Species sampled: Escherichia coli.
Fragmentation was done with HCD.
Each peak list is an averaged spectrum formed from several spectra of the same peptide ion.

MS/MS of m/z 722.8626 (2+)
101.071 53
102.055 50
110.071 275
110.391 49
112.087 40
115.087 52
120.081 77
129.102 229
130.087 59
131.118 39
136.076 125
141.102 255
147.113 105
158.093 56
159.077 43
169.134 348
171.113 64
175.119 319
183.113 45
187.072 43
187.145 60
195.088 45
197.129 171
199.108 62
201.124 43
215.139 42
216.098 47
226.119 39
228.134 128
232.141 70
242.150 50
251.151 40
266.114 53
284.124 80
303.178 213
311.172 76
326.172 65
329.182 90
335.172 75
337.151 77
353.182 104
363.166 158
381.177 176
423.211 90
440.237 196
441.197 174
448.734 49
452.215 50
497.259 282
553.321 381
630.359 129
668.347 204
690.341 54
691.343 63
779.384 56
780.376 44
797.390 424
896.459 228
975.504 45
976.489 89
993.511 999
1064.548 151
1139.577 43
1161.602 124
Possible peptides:
  Q(pyro)ATPAPVEDIHGAR: 0.99
PTMs: cyclisation to pyroglutamate on Q1
Elemental formula: C62H97N19O21
Theoretical neutral mass: 1443.7106 Da
Explained intensity: 73%
Protein: Aconitate hydratase A (acnA, P25516)
Order not fixed by the main ion series: Q1-T3, G12-A13
Ion assignments: 993.51 (y9) | 797.39 (y7) | 553.32 (y5) | 169.13 (int PV-CO) | 175.12 (y1) | 497.26 (y9++) | 110.07 (imm(H)) | 896.46 (y8) | 303.18 (y3) | 668.35 (y6) | 440.24 (y4) | 381.18 (b4) | 441.20 (int PVED) | 197.13 (int PV) | 363.17 (b4-H2O) | 1064.55 (y10) | 1161.60 (y11) | 353.18 (a4) | 423.21 (y4-NH3) | 976.49 (y9-NH3) | 284.12 (b3) | 326.17 (int PVE) | 171.11 (int TP-CO) | 691.34 (int PVEDIH) | 199.11 (int TP) | 158.09 (y1-NH3) | 779.38 (y7-H2O) | 266.11 (b3-H2O) | 102.06 (imm(E)) | 452.22 (b5) | 448.73 (y8++) | 195.09 (int HG) | 975.50 (y9-H2O) | 780.38 (y7-H2O iso1) | 112.09 (imm(R-NH3)) | 251.15 (int IH)